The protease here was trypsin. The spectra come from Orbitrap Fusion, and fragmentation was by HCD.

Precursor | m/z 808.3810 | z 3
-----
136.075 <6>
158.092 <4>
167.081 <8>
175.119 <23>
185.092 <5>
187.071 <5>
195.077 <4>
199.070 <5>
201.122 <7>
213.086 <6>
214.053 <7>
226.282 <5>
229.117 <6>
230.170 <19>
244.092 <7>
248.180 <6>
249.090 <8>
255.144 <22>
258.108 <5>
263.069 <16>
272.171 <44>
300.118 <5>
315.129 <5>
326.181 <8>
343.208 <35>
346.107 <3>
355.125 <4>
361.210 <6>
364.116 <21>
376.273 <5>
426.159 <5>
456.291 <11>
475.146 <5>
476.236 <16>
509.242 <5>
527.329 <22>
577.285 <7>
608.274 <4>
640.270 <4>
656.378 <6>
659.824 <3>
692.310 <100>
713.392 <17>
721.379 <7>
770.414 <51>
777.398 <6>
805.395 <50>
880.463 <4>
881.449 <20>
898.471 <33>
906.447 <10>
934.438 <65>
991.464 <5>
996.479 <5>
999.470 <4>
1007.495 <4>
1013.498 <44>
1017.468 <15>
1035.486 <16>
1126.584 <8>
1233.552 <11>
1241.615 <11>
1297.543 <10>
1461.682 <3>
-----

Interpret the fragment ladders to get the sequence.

The precursor ion (m/z 808.3810, charge 3+) has a neutral mass of 2422.121 Da.

y series, read from the C-terminus, starting from water plus a proton (19.018):
y1 175.119: +156.101 = R
y2 272.171: +97.052 = P
y3 343.208: +71.037 = A
y4 456.291: +113.083 = L/I
y5 527.329: +71.038 = A
y? 713.392: +186.063 = possibly W, or A + D, or E + G (order not shown)
y? 770.414: +57.022 = G
y? 898.471: +128.057 = Q
y? 1013.498: +115.027 = D
y? 1126.584: +113.086 = L/I
y? 1241.615: +115.031 = D
Final y -> MH+: 1181.51 = an unassigned stretch

b ladder, read from the N-terminal end, beginning with a proton (1.007):
b1 361.210: +360.203 = M with the terminal +229.16
b2 476.236: +115.026 = D
b3 577.285: +101.049 = T
b4 692.310: +115.025 = D
b5 805.395: +113.085 = L/I
b6 934.438: +129.043 = E
b7 1035.486: +101.048 = T
b9 1297.543: +262.057 = possibly D + M(+15.99) (order not shown)

From b 1035.486, y 1241.615 and the neutral mass: 147.03 = M(+15.99)

From these steps alone: (tmt)-MDTDLETM(ox)DLDQG<186.063>ALAPR. L is written for L/I.

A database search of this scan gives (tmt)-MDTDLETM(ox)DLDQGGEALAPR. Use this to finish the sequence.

GE weighs 186.064, for the gap of 186.063.
Calculated mass 2422.119 Da; observed 2422.121 Da.

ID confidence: 0.99
Peak assignments: 158.092 -> y1-NH3 | 175.119 -> y1 | 187.071 -> internal GE | 201.122 -> internal DL-CO | 229.117 -> internal DL | 230.170 -> whole tag | 244.092 -> internal DQ | 249.090 -> internal TM(ox) | 255.144 -> y2-NH3 | 258.108 -> internal GEA | 263.069 -> internal M(ox)D | 272.171 -> y2 | 315.129 -> internal GGEA | 326.181 -> y3-NH3 | 343.208 -> y3 | 346.107 -> internal TM(ox)D-H2O | 361.210 -> b1 | 364.116 -> internal TM(ox)D | 456.291 -> y4 | 476.236 -> b2 | 527.329 -> y5 | 577.285 -> b3 | 692.310 -> b4 | 713.392 -> y7 | 770.414 -> y8 | 777.398 -> a5 | 805.395 -> b5 | 880.463 -> y9-H2O | 881.449 -> y9-NH3 | 898.471 -> y9 | 906.447 -> a6 | 934.438 -> b6 | 996.479 -> y10-NH3 | 1007.495 -> a7 | 1013.498 -> y10 | 1017.468 -> b7-H2O | 1035.486 -> b7 | 1126.584 -> y11 | 1233.552 -> b9-CH4SO | 1241.615 -> y12 | 1297.543 -> b9